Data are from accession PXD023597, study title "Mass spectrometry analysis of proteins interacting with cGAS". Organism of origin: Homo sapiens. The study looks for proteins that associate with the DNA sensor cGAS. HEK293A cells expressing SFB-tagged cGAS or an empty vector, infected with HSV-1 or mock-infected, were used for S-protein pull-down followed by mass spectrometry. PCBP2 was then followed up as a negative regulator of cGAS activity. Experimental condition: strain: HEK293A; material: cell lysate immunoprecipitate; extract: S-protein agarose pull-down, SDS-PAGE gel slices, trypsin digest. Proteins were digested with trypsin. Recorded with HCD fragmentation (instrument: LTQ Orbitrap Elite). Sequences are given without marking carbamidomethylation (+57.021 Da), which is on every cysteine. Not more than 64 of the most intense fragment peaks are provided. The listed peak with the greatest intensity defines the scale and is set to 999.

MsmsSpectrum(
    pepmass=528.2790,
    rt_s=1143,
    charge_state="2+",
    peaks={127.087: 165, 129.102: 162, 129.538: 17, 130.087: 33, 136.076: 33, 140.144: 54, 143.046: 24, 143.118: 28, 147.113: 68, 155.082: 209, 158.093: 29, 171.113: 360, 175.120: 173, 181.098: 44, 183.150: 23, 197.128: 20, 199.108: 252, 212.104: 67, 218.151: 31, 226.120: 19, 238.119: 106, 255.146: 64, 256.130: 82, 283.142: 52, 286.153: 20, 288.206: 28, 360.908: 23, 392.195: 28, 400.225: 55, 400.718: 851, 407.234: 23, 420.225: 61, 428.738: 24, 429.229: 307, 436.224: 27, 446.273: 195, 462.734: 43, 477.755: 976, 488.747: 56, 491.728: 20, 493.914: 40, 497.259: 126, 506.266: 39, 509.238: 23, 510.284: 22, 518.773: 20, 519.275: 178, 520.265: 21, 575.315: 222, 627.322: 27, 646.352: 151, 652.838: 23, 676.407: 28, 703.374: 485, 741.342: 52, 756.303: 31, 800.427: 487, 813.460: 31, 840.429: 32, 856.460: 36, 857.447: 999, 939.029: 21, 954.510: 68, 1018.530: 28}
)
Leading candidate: TPGPGAQ[Deamidated]SALR
P(correct): 0.99
Precursor mass error: +2.6 ppm
Explained intensity: 83%
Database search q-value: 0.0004
From protein: Small ribosomal subunit protein uS11 (RPS14, P62263)
Residues: 107-117
Precursor neutral mass: 1054.543 Da
Stretches of unproven order: S8-A9
Fragment matches:
175.120  y(1)
288.206  y(2)
446.273  y(4)
575.315  y(5)
646.352  y(6)
703.374  y(7)
800.427  y(8)
400.718  y(8)++
857.447  y(9)
429.229  y(9)++
954.510  y(10)
477.755  y(10)++
199.108  b(2)
256.130  b(3)
158.093  y(1)-NH3
840.429  y(9)-NH3
420.225  y(9)-H2O++
181.098  b(2)-H2O
238.119  b(3)-H2O
392.195  b(5)-H2O
171.113  a(2)
519.275  precursor-H2O++
127.087  internal-PG-CO
155.082  internal-PG
212.104  internal-GPG
226.120  internal-PGA
283.142  internal-GPGA
509.238  internal-PGPGAQ[Deamidated]